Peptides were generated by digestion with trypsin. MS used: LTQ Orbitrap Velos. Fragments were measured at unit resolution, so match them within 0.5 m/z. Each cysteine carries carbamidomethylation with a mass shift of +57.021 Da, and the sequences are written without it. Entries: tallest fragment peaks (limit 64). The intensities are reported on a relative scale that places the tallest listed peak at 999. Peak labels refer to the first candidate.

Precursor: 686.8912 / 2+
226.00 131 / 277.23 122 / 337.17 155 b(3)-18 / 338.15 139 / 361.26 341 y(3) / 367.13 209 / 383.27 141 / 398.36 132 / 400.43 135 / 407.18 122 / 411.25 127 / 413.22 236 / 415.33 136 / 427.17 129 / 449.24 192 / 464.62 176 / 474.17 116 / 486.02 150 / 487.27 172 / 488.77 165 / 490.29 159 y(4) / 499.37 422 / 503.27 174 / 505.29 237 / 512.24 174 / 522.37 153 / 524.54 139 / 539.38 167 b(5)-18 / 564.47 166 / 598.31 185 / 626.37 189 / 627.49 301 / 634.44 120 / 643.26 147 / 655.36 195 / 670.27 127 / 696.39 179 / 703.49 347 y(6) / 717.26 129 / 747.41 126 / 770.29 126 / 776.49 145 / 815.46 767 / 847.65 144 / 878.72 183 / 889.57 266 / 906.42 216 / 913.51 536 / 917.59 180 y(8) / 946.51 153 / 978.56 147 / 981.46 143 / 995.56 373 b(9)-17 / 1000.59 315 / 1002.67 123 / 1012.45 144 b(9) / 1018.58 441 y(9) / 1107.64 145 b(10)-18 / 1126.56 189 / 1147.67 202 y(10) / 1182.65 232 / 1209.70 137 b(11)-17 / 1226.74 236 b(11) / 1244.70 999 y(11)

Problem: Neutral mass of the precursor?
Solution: The calculation (m/z − 1.00728) × 2 returns 1371.768 Da.

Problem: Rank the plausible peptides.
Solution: KPETTINVELTK (99%)

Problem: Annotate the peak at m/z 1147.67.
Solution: Peak at m/z 1147.67, assigned y(10): the last 10 residues (ETTINVELTK), charge 1+.

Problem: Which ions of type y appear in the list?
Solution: y3, y4, y6, y8, y9, y10 and y11.

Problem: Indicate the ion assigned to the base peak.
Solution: m/z 1244.70: y(11), the last 11 residues (PETTINVELTK), charge 1+.

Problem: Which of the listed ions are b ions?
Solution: b9 and b11.